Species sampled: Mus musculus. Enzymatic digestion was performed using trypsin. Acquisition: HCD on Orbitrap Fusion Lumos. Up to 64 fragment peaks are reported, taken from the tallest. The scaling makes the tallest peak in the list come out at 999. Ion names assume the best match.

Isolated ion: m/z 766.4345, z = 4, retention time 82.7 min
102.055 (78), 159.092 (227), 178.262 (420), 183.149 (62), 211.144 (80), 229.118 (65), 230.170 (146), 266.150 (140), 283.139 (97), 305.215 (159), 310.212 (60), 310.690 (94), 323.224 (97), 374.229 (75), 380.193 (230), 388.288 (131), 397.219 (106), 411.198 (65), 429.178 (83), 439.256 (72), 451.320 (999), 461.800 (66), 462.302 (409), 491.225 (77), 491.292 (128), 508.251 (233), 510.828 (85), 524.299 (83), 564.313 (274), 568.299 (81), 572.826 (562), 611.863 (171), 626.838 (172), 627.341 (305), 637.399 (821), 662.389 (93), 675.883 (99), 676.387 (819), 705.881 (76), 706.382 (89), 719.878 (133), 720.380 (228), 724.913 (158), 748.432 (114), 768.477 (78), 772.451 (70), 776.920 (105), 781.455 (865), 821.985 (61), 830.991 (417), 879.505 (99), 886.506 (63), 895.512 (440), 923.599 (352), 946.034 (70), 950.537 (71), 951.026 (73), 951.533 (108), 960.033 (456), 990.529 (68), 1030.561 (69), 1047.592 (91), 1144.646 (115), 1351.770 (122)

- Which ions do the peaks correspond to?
  451.32 (y1) | 637.40 (y2) | 879.51 (y4) | 950.54 (y5) | 1047.59 (y6) | 524.30 (y6 2+) | 1144.65 (y7) | 572.83 (y7 2+) | 491.29 (b1) | 923.60 (b2) | 462.30 (b2 2+) | 510.83 (b3 2+) | 611.86 (b4 2+) | 1351.77 (b5) | 676.39 (b5 2+) | 724.91 (b6 2+) | 781.46 (b7 2+) | 830.99 (b8 2+) | 895.51 (b9 2+) | 960.03 (b10 2+) | 310.69 (y2-NH3 2+) | 748.43 (y3-NH3) | 1030.56 (y6-NH3) | 564.31 (y7-NH3 2+) | 772.45 (b7-H2O 2+) | 821.99 (b8-H2O 2+) | 886.51 (b9-H2O 2+) | 951.03 (b10-H2O 2+) | 183.15 (internal PL-CO) | 211.14 (internal PL) | 229.12 (internal VE) | 266.15 (internal PPA) | 283.14 (internal PAN) | 310.21 (internal PLV) | 380.19 (internal PPAN) | 411.20 (internal PANQ) | 429.18 (internal PW(ox)E) | 439.26 (internal EPLV) | 508.25 (internal PPANQ) | 568.30 (internal PLVEE) | 102.06 (immonium E) | 159.09 (immonium W) | 305.22 (whole tag) | 951.53 (b10-H2O 2+ isotope)

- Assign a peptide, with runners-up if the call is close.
  (tmtpro)-WK(tmtpro)PW(ox)EPLVEEPPANQWK(tmtpro) - highly likely, 85%